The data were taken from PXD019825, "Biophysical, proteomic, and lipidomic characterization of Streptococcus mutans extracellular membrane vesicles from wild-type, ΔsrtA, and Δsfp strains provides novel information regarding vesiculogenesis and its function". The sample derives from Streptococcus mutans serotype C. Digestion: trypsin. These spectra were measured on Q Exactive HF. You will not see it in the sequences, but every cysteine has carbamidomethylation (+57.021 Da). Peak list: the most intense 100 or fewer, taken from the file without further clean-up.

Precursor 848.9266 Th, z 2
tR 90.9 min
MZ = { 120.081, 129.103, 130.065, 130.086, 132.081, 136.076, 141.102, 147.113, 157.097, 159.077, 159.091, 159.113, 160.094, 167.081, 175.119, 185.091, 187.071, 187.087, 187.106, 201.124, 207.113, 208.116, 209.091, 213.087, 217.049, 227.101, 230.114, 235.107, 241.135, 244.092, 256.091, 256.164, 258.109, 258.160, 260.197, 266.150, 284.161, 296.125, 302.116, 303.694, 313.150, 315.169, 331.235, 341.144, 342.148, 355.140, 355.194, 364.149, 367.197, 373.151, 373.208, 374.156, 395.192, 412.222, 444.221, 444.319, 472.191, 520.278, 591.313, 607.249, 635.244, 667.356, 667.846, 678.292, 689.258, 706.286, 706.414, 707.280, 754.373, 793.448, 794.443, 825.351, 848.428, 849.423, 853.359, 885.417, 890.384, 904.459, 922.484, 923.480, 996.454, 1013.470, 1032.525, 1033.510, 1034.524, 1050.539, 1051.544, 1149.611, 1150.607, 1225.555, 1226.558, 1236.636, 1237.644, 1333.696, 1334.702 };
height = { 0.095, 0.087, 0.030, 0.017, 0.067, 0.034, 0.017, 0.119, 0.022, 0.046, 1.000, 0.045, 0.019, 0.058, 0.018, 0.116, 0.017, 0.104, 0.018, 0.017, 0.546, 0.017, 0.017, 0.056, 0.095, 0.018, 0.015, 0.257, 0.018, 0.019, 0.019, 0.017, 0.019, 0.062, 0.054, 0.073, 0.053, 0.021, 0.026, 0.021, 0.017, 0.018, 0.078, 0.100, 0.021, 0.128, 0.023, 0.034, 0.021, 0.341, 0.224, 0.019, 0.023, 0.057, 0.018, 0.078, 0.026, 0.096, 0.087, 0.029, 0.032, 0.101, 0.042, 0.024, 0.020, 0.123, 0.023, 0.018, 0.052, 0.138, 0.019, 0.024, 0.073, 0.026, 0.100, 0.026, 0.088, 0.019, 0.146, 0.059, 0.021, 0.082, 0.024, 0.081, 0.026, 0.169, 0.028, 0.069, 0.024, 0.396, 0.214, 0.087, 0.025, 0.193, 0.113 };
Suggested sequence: SFEPSVQESFDIALK, 0.99
Mods: none
Molecular formula: C77H117N17O26
Matched intensity: 37%
Backbone bonds with an ion: 12 of 14
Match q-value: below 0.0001
Protein's organism: Streptococcus mutans
Order taken from the database: S1-F2, F10-D11
Fragment matches: 120.081 [F immonium], 129.103 [y1-H2O], 130.086 [y1-NH3], 147.113 [y1], 207.113 [a2], 208.116 [a2 isotope], 235.107 [b2], 260.197 [y2], 266.150 [PSV-H2O internal], 284.161 [PSV internal], 331.235 [y3], 364.149 [b3], 444.319 [y4], 667.356 [y12++], 706.414 [y6], 793.448 [y7], 922.484 [y8], 923.480 [y8 isotope], 1032.525 [y9-H2O], 1033.510 [y9-NH3], 1050.539 [y9], 1051.544 [y9 isotope], 1149.611 [y10], 1150.607 [y10 isotope], 1236.636 [y11], 1237.644 [y11 isotope], 1333.696 [y12], 1334.702 [y12 isotope]